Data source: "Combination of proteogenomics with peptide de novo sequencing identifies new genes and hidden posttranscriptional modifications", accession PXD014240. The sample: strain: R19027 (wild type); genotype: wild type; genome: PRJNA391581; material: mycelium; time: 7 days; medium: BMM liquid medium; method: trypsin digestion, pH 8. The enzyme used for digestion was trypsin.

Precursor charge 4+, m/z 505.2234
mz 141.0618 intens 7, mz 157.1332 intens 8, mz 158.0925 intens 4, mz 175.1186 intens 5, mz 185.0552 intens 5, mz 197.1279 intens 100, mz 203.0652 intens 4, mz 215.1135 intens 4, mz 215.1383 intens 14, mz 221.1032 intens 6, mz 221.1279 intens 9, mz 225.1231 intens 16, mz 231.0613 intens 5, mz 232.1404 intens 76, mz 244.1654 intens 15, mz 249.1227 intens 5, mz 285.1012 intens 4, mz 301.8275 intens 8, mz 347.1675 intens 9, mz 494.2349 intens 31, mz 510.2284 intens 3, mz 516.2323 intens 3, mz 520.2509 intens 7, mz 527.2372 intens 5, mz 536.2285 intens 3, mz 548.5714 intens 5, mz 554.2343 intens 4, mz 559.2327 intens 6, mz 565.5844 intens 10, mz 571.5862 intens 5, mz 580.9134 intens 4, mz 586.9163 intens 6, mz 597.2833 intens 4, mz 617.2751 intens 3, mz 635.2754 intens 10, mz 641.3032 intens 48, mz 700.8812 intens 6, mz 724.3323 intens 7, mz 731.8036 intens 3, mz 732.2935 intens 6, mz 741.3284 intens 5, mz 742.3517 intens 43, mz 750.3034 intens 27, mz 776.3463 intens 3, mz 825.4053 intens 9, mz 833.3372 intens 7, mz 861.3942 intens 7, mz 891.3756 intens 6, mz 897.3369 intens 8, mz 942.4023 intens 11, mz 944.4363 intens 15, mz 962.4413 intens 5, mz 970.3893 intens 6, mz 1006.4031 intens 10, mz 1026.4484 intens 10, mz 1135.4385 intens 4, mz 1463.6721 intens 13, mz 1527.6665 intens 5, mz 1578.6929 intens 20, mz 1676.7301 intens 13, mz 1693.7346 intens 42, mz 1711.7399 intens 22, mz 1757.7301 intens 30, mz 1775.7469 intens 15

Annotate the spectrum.
- y(1)-NH3, 158.0925
- y(1), 175.1186
- DD-CO internal, 203.0652
- y(2)-NH3, 215.1135
- a(2), 215.1383
- TF-CO internal, 221.1279
- b(2)-H2O, 225.1231
- DD internal, 231.0613
- y(2), 232.1404
- TF internal, 249.1227
- M(ox)H internal, 285.1012
- y(3), 347.1675
- y(4), 494.2349
- DTFR internal, 520.2509
- y(5), 641.3032
- y(6), 742.3517
- y(7)-H2O, 861.3942
- y(8)-CH4SO, 962.4413
- y(8), 1026.4484
- y(12)-H2O, 1527.6665
- y(14)-CH4SO, 1711.7399
- y(14)-H2O, 1757.7301
- y(14), 1775.7469

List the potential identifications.
ELDDTFRDM(ox)HTFFDGR (0.99)

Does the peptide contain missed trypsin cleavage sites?
1 (after R7).

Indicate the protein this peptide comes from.
TOG domain-containing protein (SMACR_00859, A0A8S9A486), residues 296 to 311.

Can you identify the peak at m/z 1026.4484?
m/z: 1026.4484 | Ion: y(8) | Description: the last 8 residues (MHTFFDGR), charge 1+

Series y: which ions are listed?
y1, y2, y3, y4, y5, y6, y8 and y14.